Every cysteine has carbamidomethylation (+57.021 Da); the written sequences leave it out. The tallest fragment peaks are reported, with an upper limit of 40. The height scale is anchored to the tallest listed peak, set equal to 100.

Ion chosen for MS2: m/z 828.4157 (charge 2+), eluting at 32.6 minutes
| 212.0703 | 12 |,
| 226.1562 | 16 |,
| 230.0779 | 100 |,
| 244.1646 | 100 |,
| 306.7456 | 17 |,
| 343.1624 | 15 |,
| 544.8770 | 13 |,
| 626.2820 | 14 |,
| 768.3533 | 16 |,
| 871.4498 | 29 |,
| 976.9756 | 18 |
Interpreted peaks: y2 +PK (244.1646) | y8 (871.4498) | b2 +DN (230.0779) | b3 +I (343.1624) | y2-H2O (226.1562) | b2-H2O (212.0703) | b7-NH3 (768.3533)
Top hit: DNITNNILDDNAVPK
Posterior probability: 90%
Lower-ranked matches: none close
Modifications: none
Chemical formula: C69H114N20O27
Bonds covered: 4 of 14
Measured neutral mass: 1654.817 Da
Residues whose order the peaks leave open: D1-N2, T4-I7, L8-V13, P14-K15

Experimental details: The sample: organism: Plasmodium falciparum. Proteolytic enzyme: trypsin. The peptide ions were fragmented by HCD.